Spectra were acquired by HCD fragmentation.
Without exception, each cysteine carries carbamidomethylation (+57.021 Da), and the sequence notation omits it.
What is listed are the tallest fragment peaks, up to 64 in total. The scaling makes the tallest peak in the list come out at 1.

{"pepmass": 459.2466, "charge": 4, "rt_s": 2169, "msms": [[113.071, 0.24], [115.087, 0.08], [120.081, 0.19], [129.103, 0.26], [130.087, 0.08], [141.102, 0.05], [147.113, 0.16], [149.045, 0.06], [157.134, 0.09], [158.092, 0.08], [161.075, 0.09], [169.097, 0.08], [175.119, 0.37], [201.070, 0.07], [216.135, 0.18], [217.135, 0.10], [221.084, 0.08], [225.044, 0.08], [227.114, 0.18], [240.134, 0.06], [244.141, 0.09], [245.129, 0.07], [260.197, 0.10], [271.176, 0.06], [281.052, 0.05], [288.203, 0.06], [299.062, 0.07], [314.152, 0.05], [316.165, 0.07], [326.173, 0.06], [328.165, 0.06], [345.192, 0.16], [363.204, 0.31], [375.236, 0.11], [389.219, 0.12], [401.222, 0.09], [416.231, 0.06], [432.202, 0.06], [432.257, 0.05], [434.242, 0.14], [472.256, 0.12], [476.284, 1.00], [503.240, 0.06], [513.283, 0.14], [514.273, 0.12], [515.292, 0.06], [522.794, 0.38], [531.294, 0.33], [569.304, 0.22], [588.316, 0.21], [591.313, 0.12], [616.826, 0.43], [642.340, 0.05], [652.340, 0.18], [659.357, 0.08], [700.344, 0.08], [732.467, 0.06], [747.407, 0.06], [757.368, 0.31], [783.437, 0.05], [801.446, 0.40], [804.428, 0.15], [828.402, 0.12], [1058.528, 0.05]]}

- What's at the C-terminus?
  Residue: arginine (R).

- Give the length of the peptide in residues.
  Residue count: 17.

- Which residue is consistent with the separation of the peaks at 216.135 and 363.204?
  Here the gap is 147.069, a match for phenylalanine (F) with its residue mass of 147.068.

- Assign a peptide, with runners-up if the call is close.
  SKFPAAGMSRPLDTSLR
Match confidence: confident

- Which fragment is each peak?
  y1 at 175.119, y2 at 288.203, y3 at 375.236, y4 at 476.284, y5 at 591.313, y7 at 801.446, y9(2+) at 522.794, y10(2+) at 588.316, y11(2+) at 616.826, y12(2+) at 652.340, b2 at 216.135, b3 at 363.204, b5 at 531.294, b7 at 659.357, y1-17 at 158.092, y2-17 at 271.176, y7-18 at 783.437, b3-18 at 345.192, b5-18 at 513.283, internal PA-28 at 141.102, internal PA at 169.097, internal FP-28 at 217.135, internal PAA at 240.134, internal SR at 244.141, internal FP at 245.129, internal FPA at 316.165, internal PLD at 326.173, internal GMSR at 432.202, immonium F at 120.081

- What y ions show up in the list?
  y1, y2, y3, y4, y5, y7, y9, y10, y11 and y12.